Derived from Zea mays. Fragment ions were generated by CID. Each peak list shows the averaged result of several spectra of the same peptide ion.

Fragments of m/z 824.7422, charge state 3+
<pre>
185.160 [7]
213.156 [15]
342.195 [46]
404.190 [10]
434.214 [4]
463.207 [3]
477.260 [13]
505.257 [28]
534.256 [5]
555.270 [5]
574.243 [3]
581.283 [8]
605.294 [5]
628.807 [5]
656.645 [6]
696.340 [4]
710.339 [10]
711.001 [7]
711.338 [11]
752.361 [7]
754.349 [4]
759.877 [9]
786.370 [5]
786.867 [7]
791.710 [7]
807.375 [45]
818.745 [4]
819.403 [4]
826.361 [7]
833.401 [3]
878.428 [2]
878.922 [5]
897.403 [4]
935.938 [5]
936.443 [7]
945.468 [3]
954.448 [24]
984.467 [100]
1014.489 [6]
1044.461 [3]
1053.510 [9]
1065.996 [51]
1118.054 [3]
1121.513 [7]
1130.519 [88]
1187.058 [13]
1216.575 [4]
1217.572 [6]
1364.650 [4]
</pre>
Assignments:
434.214: y4
581.283: y5
807.375: y7
404.190: y7++
954.448: y8
1053.510: y9
1216.575: y10
786.370: y13++
878.428: y15++
935.938: y16++
984.467: y17++
1065.996: y18++
711.001: y18+++
1130.519: y19++
1187.058: y20++
791.710: y20+++
213.156: b2
342.195: b3
505.257: b4
555.270: b10++
628.807: b11++
759.877: b13++
833.401: b14++
936.443: y8-H2O
1121.513: y19-H2O++
185.160: a2
477.260: a4
534.256: int. PDAIH
574.243: int. PEFAE
605.294: int. PDAIHA
711.338: y18+++ M+1
786.867: y13++ M+1
1217.572: y10 M+1
Rank 1: VLEYPDAIHAFYVFPEFAESK - almost certain
Chemical formula: C120H166N24O33
Explained intensity: 88%
Backbone bonds with an ion: 14 of 20
Residues the ladder does not order: A7-I8, H9-A10, P15-E16, A18-K21